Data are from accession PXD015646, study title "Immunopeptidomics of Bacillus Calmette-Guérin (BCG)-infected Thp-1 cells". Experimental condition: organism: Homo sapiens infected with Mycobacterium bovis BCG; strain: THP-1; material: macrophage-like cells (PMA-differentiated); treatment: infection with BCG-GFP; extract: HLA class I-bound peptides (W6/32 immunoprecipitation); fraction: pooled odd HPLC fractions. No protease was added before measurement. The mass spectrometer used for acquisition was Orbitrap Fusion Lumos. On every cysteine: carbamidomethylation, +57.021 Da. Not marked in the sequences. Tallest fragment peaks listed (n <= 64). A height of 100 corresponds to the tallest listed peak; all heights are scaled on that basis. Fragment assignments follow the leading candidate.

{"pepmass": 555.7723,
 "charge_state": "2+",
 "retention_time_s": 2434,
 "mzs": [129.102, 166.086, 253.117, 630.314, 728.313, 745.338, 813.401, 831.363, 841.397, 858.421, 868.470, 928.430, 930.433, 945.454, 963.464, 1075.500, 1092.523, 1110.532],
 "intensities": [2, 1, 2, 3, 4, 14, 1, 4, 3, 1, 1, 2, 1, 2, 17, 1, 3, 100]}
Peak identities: 166.086 is y1 +F | 253.117 is y2 +S | 630.314 is b5 | 745.338 is b6 +D | 858.421 is b7 +L | 945.454 is b8 +S | 728.313 is b6-NH3 | 841.397 is b7-NH3 | 928.430 is b8-NH3 | 1110.532 is precursor
Leading candidate: MARRDDLSF, 95%; KCQRGDLSF, 5%
Formula: C46H75N15O15S; Monoisotopic mass: 1109.5288 Da; Precursor error: +1.1 ppm; Explained intensity: 81%; Bonds covered: 4 of 8; Source protein: Neurofibromin (NF1, P21359); Location: 1023-1031